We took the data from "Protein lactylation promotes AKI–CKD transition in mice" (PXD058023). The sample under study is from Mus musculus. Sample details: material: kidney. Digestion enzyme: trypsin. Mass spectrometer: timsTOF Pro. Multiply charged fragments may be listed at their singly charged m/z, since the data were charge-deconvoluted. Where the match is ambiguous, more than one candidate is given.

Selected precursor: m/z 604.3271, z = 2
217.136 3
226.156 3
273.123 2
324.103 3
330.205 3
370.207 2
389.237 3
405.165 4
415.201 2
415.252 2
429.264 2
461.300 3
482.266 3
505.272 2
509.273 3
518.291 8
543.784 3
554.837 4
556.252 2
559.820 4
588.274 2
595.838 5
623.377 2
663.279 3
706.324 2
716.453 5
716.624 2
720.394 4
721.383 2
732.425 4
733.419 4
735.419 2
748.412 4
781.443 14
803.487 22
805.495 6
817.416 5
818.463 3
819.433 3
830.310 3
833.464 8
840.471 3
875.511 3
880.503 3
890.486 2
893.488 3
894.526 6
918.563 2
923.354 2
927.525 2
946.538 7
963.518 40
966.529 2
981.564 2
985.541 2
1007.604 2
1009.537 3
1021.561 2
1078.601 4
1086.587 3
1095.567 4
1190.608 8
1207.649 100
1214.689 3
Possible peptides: {"MLC[+57.0215]SK[+86.0368]ILEK": 0.90}
Precursor mass error: +3.7 ppm
Bonds covered: 5 of 8
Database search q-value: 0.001
From protein: Dysferlin (Dysf, Q9ESD7)
Protein's organism: Mus musculus
Observed mass: 1206.640 Da
Stretches of unproven order: M1-L2, L7-K9
Peak labels: 217.14 (a2), 389.24 (y3), 405.17 (b3), 415.25 (internal SK[+86.0368]I), 482.27 (y7²⁺), 706.32 (b5), 716.45 (y5), 803.49 (y6), 963.52 (y7), 1207.65 (p)